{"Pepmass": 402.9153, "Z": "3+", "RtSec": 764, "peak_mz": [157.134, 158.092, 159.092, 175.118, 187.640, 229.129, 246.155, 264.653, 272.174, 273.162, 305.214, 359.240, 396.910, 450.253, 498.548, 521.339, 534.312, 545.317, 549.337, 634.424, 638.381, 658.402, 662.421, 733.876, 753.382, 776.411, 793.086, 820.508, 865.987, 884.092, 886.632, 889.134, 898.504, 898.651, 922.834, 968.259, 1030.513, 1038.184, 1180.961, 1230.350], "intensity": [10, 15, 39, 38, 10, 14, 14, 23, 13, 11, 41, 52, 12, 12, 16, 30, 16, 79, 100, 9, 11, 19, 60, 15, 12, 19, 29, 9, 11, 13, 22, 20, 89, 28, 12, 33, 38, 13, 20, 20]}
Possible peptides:
#1 [TMTpro]-PFLWLAR (99%)
Chemical formula: C54[13C]7H92N12[15N]2O11; Calculated monoisotopic mass: 1205.7246 Da; Error: -0.4 ppm; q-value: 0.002; Protein match: GTP-binding nuclear protein Ran (RAN, P62826); Protein's organism: Homo sapiens
Assignments: 175.118 y1 +R, 246.155 y2 +A, 359.240 y3 +L, 545.317 y4 +W, 273.162 y4 2+, 658.402 y5 +L, 549.337 b2 +[TMTpro]-PF, 662.421 b3 +L, 158.092 y1-NH3, 229.129 y2-NH3, 264.653 y4-NH3 2+, 521.339 a2, 634.424 a3, 396.910 precursor-H2O 3+, 159.092 imm W, 305.214 whole tag

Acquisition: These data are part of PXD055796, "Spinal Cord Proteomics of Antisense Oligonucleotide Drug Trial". Sample: Homo sapiens. Cleavage enzyme: trypsin. Mass spectrometer: Orbitrap Astral. Fragmentation method: HCD.